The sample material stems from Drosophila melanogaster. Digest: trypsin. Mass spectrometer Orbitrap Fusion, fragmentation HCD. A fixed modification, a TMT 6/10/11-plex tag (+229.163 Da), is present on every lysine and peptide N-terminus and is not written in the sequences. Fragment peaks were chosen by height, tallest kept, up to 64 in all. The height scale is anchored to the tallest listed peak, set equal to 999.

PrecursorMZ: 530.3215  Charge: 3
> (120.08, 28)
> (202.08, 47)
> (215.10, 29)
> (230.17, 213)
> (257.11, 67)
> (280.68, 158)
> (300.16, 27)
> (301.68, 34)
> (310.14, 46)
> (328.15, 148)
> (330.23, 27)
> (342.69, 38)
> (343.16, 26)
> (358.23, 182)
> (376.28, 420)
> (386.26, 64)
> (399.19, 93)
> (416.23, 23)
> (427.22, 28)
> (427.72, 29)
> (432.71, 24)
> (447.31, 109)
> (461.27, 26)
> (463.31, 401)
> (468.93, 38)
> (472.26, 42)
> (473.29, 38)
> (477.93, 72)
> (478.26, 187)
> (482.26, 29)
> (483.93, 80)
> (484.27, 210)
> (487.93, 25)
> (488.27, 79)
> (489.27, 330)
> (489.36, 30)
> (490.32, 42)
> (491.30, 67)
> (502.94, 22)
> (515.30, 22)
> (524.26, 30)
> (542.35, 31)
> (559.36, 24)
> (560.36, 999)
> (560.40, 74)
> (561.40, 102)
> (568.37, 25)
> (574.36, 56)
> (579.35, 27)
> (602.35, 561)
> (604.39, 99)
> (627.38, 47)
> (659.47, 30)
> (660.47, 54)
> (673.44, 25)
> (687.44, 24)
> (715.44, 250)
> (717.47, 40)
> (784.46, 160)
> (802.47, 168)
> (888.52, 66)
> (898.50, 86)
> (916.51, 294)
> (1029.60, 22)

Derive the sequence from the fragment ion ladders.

For precursor m/z 530.3215 and charge 3+: neutral mass 1587.943 Da.

y series | from C-terminus | start H2O + H+ (19.018):
y1 376.28: +357.26 = K(+229.16)
y2 463.31: +87.03 = S
y3 560.36: +97.05 = P
y4 673.44: +113.08 = L/I
Step from the final y ion to the whole peptide (MH+): 915.51 = a gap (residues unknown)

b series, N-terminal end first, starting from the mass of a proton (1.007):
b1 358.23: +357.22 = Q with the terminal +229.16
b2 489.27: +131.04 = M
b3 602.35: +113.08 = L/I
b4 715.44: +113.09 = L/I
b5 802.47: +87.03 = S
b6 916.51: +114.04 = N
b7 1029.60: +113.09 = L/I
Interval from the last b ion to the full peptide (MH+ less H2O): 541.34 = a gap (residues unknown)

The peptide QMLISNLPSK is the match, with a theoretical mass of 1587.942 Da. The ladders do not distinguish L from I.

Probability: 0.99
Fragment annotation:
m/z 376.28: y1
m/z 463.31: y2
m/z 560.36: y3
m/z 280.68: y3++
m/z 673.44: y4
m/z 358.23: b1
m/z 489.27: b2
m/z 602.35: b3
m/z 715.44: b4
m/z 802.47: b5
m/z 916.51: b6
m/z 1029.60: b7
m/z 542.35: y3-H2O
m/z 784.46: b5-H2O
m/z 898.50: b6-H2O
m/z 330.23: a1
m/z 461.27: a2
m/z 574.36: a3
m/z 687.44: a4
m/z 888.52: a6
m/z 202.08: int SN
m/z 230.17: whole tag